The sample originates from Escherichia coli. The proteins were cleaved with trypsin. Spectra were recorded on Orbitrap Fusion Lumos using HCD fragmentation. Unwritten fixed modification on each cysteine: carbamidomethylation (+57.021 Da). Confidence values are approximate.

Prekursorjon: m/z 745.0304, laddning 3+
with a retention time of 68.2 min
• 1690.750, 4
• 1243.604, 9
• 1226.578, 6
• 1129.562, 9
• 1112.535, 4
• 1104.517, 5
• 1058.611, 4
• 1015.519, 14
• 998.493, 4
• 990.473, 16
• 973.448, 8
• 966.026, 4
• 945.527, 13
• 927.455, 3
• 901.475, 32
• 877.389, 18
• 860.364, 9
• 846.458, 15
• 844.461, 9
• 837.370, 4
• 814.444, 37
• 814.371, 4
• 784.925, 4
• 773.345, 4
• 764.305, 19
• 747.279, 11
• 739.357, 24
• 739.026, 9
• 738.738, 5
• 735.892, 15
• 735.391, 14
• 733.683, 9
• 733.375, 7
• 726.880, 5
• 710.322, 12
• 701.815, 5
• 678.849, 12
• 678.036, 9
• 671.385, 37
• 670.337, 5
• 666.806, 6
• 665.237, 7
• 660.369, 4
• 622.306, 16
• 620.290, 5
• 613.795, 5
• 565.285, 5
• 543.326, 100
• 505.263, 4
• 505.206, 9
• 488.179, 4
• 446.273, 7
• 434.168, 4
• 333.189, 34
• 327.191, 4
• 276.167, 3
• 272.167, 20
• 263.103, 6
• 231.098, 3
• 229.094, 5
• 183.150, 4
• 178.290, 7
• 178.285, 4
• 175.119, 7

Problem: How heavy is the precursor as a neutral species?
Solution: The value is 2232.069 Da, the product of (m/z − 1.00728) and 3.

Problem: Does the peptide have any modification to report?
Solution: Yes. Modification list: methylation on E14.

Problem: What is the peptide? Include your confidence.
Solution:
1) FDGNACVLLNNNSE[+14.0157]QPIGTR, probability 0.90

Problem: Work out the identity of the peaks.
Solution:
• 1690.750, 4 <b15>
• 1243.604, 9 <y11>
• 1226.578, 6 <y11-NH3>
• 1129.562, 9 <y10>
• 1112.535, 4 <y10-NH3>
• 1104.517, 5 <b10>
• 1058.611, 4 <n/a>
• 1015.519, 14 <y9>
• 998.493, 4 <y9-NH3>
• 990.473, 16 <b9>
• 973.448, 8 <b9-NH3>
• 966.026, 4 <n/a>
• 945.527, 13 <n/a>
• 927.455, 3 <n/a>
• 901.475, 32 <y8>
• 877.389, 18 <b8>
• 860.364, 9 <b8-NH3>
• 846.458, 15 <n/a>
• 844.461, 9 <n/a>
• 837.370, 4 <n/a>
• 814.444, 37 <y7>
• 814.371, 4 <n/a>
• 784.925, 4 <y14^2>
• 773.345, 4 <n/a>
• 764.305, 19 <b7>
• 747.279, 11 <b7-NH3>
• 739.357, 24 <precursor-NH3^3>
• 739.026, 9 <precursor-H2O^3>
• 738.738, 5 <n/a>
• 735.892, 15 <y13^2+i>
• 735.391, 14 <y13^2>
• 733.683, 9 <n/a>
• 733.375, 7 <n/a>
• 726.880, 5 <y13-NH3^2>
• 710.322, 12 <n/a>
• 701.815, 5 <n/a>
• 678.849, 12 <y12^2>
• 678.036, 9 <n/a>
• 671.385, 37 <y6>
• 670.337, 5 <y12-NH3^2>
• 666.806, 6 <n/a>
• 665.237, 7 <b6>
• 660.369, 4 <n/a>
• 622.306, 16 <y11^2>
• 620.290, 5 <n/a>
• 613.795, 5 <y11-NH3^2>
• 565.285, 5 <y10^2>
• 543.326, 100 <y5>
• 505.263, 4 <n/a>
• 505.206, 9 <b5>
• 488.179, 4 <b5-NH3>
• 446.273, 7 <y4>
• 434.168, 4 <b4>
• 333.189, 34 <y3>
• 327.191, 4 <y6-H2O^2>
• 276.167, 3 <y2>
• 272.167, 20 <y5^2>
• 263.103, 6 <b2>
• 231.098, 3 <int(SE[+14.0157])>
• 229.094, 5 <int(NN)>
• 183.150, 4 <n/a>
• 178.290, 7 <n/a>
• 178.285, 4 <n/a>
• 175.119, 7 <y1>

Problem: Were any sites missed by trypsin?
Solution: No.

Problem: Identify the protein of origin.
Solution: Large ribosomal subunit protein uL14 (rplN, P0ADY5), residues 79 to 98.

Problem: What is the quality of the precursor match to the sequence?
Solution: The theoretical value, m/z 745.0271, yields a relative error of +4.5 ppm.

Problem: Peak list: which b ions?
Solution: b2, b4, b5, b6, b7, b8, b9, b10 and b15.